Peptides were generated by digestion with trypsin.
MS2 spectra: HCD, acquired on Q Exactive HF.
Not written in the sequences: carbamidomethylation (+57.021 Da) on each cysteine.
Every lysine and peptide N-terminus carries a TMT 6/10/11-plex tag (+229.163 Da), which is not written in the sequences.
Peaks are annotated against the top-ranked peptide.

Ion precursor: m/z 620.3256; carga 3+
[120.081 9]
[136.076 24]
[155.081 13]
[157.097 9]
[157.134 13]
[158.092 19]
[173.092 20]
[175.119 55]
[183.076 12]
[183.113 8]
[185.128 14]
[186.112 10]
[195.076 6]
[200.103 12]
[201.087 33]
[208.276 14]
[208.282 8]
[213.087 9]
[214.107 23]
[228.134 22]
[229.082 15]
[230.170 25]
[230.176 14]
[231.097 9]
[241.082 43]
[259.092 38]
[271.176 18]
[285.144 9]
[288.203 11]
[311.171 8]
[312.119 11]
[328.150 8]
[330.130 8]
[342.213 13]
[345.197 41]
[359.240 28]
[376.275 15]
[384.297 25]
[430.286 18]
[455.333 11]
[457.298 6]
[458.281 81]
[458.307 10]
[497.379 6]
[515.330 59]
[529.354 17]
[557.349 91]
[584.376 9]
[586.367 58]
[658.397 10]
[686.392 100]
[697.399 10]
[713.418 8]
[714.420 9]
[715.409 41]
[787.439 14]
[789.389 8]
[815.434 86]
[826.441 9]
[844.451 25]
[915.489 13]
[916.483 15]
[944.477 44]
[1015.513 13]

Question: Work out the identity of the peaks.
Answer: {"y1 +R": 175.119, "y2 +L": 288.203, "y3 +A": 359.240, "y4 +V": 458.307, "y5 +G": 515.330, "y6 +A": 586.367, "y7 +E": 715.409, "y8 +E": 844.451, "y9 +A": 915.489, "b1 +D": 345.197, "b2 +L": 458.281, "b3 +V": 557.349, "b4 +E": 686.392, "b5 +E": 815.434, "b6 +E": 944.477, "b7 +A": 1015.513, "y1-NH3": 158.092, "y2-NH3": 271.176, "y3-NH3": 342.213, "y7-H2O": 697.399, "y8-H2O": 826.441, "a2": 430.286, "a3": 529.354, "a4": 658.397, "a5": 787.439, "a6": 916.483, "internal GV": 157.097, "internal AL-CO": 157.134, "internal EA-CO": 173.092, "internal EA-H2O": 183.076, "internal AL": 185.128, "internal EA": 201.087, "internal AGV": 228.134, "internal EE-CO": 231.097, "internal EE-H2O": 241.082, "internal EE": 259.092, "internal EEA-H2O": 312.119, "internal EEA": 330.130, "intact tag": 230.170}

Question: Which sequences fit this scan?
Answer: DLVEEEAEEAGVALR
Estimated probability: 99%

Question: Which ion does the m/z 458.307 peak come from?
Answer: The peak at m/z 458.307 is assigned to y4, which represents the last 4 residues (VALR), charge 1+.

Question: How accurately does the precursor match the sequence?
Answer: The calculated m/z comes out at 620.3247, for an error of +1.4 ppm.

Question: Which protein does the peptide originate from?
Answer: Interleukin-1 receptor-associated kinase 1 (IRAK1, P51617), residues 436 to 450.

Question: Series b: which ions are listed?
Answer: b1, b2, b3, b4, b5, b6 and b7.